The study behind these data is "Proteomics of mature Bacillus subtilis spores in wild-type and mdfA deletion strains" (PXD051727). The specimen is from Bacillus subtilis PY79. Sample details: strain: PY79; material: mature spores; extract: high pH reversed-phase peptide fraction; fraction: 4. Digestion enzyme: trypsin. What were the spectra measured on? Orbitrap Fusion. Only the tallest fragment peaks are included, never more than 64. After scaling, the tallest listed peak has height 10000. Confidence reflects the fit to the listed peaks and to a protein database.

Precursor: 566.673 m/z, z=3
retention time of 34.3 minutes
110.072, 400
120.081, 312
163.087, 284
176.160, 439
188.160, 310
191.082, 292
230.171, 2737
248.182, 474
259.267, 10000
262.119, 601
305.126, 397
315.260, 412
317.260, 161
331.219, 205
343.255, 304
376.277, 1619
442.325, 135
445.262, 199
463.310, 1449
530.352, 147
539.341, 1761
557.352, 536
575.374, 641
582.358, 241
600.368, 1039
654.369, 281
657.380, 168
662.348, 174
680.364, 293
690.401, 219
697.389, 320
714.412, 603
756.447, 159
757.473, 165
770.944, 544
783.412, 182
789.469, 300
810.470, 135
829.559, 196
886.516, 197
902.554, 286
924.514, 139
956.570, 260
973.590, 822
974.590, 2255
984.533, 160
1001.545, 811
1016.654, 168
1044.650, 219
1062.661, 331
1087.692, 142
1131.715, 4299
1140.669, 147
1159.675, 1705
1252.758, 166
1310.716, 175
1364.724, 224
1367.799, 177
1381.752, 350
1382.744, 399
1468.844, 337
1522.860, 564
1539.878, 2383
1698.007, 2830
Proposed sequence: (tmt)-TNIK(tmt)EN(deam)YK(tmt)
Assignment confidence: 90%
Modifications: a TMT 6/10/11-plex tag on the N-terminus, a TMT 6/10/11-plex tag on K4, deamidation on N6 and a TMT 6/10/11-plex tag on K8
Elemental formula: C68[13C]12H131N14[15N]3O22
Monoisotopic mass: 1696.9968 Da
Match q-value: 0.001
From protein: Stage V sporulation protein AC (spoVAC, P40868)
Organism: Bacillus subtilis
Neutral mass: 1696.997 Da
Residues whose order the peaks leave open: none
Peaks accounted for:
110.072, 400 [n/a]
120.081, 312 [n/a]
163.087, 284 [n/a]
176.160, 439 [n/a]
188.160, 310 [n/a]
191.082, 292 [n/a]
230.171, 2737 [whole tag]
248.182, 474 [n/a]
259.267, 10000 [n/a]
262.119, 601 [n/a]
305.126, 397 [n/a]
315.260, 412 [n/a]
317.260, 161 [n/a]
331.219, 205 [b1]
343.255, 304 [n/a]
376.277, 1619 [y1]
442.325, 135 [n/a]
445.262, 199 [b2]
463.310, 1449 [n/a]
530.352, 147 [a3]
539.341, 1761 [y2]
557.352, 536 [n/a]
575.374, 641 [n/a]
582.358, 241 [n/a]
600.368, 1039 [n/a]
654.369, 281 [y3]
657.380, 168 [n/a]
662.348, 174 [n/a]
680.364, 293 [n/a]
690.401, 219 [n/a]
697.389, 320 [n/a]
714.412, 603 [n/a]
756.447, 159 [n/a]
757.473, 165 [n/a]
770.944, 544 [n/a]
783.412, 182 [y4]
789.469, 300 [n/a]
810.470, 135 [n/a]
829.559, 196 [n/a]
886.516, 197 [n/a]
902.554, 286 [n/a]
924.514, 139 [n/a]
956.570, 260 [n/a]
973.590, 822 [n/a]
974.590, 2255 [n/a]
984.533, 160 [n/a]
1001.545, 811 [n/a]
1016.654, 168 [a5]
1044.650, 219 [b5]
1062.661, 331 [n/a]
1087.692, 142 [n/a]
1131.715, 4299 [n/a]
1140.669, 147 [y5]
1159.675, 1705 [b6]
1252.758, 166 [n/a]
1310.716, 175 [n/a]
1364.724, 224 [n/a]
1367.799, 177 [y7]
1381.752, 350 [n/a]
1382.744, 399 [n/a]
1468.844, 337 [n/a]
1522.860, 564 [n/a]
1539.878, 2383 [n/a]
1698.007, 2830 [prec]